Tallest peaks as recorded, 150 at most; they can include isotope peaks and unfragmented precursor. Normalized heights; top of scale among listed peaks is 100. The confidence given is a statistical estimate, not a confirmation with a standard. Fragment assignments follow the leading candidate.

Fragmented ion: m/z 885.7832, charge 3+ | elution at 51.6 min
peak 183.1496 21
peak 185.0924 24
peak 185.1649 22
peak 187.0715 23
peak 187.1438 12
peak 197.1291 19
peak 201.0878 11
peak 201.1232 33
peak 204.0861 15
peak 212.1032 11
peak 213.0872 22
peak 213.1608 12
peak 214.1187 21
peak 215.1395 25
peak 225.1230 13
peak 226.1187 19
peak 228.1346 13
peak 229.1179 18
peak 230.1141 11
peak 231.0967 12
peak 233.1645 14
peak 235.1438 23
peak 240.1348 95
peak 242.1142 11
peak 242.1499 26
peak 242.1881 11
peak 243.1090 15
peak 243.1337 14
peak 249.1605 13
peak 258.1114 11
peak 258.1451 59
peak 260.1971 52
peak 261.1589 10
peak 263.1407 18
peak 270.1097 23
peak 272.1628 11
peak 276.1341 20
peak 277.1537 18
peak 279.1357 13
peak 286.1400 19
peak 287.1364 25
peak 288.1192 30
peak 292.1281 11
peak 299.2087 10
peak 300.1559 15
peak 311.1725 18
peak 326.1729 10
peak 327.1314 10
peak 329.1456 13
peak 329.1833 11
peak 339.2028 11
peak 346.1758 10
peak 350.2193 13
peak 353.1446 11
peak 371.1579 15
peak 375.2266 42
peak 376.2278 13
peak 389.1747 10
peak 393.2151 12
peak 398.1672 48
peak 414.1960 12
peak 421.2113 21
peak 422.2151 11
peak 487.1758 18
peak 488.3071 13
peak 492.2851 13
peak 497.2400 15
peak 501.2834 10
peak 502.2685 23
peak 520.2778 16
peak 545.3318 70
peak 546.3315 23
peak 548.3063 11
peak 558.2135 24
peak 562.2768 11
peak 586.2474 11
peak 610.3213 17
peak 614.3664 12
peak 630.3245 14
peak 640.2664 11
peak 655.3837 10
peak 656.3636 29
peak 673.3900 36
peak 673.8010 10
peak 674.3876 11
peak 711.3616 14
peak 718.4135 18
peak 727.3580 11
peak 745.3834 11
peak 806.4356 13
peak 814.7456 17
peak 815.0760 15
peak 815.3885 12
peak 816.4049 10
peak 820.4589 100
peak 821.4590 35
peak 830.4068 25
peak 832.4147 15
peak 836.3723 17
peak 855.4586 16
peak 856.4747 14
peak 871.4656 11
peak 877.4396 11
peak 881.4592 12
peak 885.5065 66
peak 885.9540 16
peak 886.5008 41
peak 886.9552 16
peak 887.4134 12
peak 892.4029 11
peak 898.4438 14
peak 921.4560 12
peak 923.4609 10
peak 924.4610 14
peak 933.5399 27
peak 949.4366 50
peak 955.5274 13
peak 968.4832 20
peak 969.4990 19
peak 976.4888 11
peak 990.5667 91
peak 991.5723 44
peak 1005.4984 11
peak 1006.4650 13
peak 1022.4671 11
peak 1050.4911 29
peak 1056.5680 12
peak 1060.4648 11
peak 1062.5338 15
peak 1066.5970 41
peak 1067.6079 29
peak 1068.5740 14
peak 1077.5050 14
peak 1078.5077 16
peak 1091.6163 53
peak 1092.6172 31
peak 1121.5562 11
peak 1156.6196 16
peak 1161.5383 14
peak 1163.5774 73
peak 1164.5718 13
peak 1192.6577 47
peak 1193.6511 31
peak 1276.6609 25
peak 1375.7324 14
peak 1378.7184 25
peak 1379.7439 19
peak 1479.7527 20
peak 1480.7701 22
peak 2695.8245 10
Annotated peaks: 240.1348 = b3-H2O, 242.1881 = y2-H2O, 258.1451 = b3, 260.1971 = y2, 270.1097 = int. TGE-H2O, 272.1628 = int. AVT, 286.1400 = int. GLD, 288.1192 = int. TGE, 300.1559 = int. EAV, 329.1456 = int. VDN, 329.1833 = int. AVTG, 375.2266 = y3, 376.2278 = y3+i, 393.2151 = a4, 421.2113 = b4, 422.2151 = b4+i, 488.3071 = y4, 492.2851 = a5, 502.2685 = b5-H2O, 520.2778 = b5, 545.3318 = y5, 546.3315 = y5+i, 655.3837 = y6-H2O, 656.3636 = y6-NH3, 673.3900 = y6, 674.3876 = y6+i, 820.4589 = y7, 821.4590 = y7+i, 881.4592 = y17-NH3²⁺, 933.5399 = y8, 990.5667 = y9, 991.5723 = y9+i, 1006.4650 = b9, 1060.4648 = b10-NH3, 1077.5050 = b10, 1078.5077 = b10+i, 1091.6163 = y10, 1092.6172 = y10+i, 1192.6577 = y11, 1193.6511 = y11+i, 1378.7184 = y13, 1479.7527 = y14
Plausible peptides:
1. GSLYVDNQEAVTGETTGLFQGLDLK (confidence 99%)
Theoretical neutral mass: 2654.3075 Da
Bonds covered: 17 of 24
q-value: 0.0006
Neutral mass: 2654.328 Da
Order not fixed by the main ion series: G1-L3, D6-E9, G13-E14, L24-K25
Apparently also in the isolation window: VIHDNFEIVEGLMTTVHAVTATQK (3+), giving 213.1608 = b2, 350.2193 = b3, 548.3063 = y5, 718.4135 = y7, 968.4832 = b8

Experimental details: Protease for the digest: trypsin. The instrument was Q Exactive HF.